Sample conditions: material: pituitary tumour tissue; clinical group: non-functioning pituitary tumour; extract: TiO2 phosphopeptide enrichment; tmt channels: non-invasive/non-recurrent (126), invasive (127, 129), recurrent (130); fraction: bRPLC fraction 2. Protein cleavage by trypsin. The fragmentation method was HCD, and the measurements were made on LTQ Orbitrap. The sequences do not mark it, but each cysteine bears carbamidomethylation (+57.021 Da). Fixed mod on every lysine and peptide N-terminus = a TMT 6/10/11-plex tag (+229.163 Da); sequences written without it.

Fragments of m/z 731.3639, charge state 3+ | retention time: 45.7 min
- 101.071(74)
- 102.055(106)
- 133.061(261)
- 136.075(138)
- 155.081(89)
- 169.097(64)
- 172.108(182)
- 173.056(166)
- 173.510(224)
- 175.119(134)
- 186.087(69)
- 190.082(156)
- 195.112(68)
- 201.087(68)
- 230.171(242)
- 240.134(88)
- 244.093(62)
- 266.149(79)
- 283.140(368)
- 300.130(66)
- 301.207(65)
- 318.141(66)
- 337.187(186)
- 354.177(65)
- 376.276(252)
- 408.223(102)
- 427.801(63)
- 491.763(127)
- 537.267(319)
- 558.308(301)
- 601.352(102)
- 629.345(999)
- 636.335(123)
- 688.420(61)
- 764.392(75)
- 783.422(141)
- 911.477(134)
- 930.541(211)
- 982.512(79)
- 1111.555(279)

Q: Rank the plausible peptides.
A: AQEAPGQAEPPAAAEVQGAGN
How sure: very strong, 99%

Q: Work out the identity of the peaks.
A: 133.061 y1, 190.082 y2, 318.141 y4, 301.207 b1, 558.308 b3, 629.345 b4, 783.422 b6, 911.477 b7, 982.512 b8, 1111.555 b9, 173.056 y2-NH3, 244.093 y3-NH3, 300.130 y4-H2O, 601.352 a4, 155.081 internal-PG, 169.097 internal-AP, 186.087 internal-GQ, 195.112 internal-PP, 201.087 internal-EA, 240.134 internal-PAA, 266.149 internal-PPA, 283.140 internal-PGQ, 337.187 internal-PPAA, 354.177 internal-APGQ, 408.223 internal-PPAAA, 537.267 internal-PPAAAE, 101.071 Imm-Q, 102.055 Imm-E, 230.171 tag ion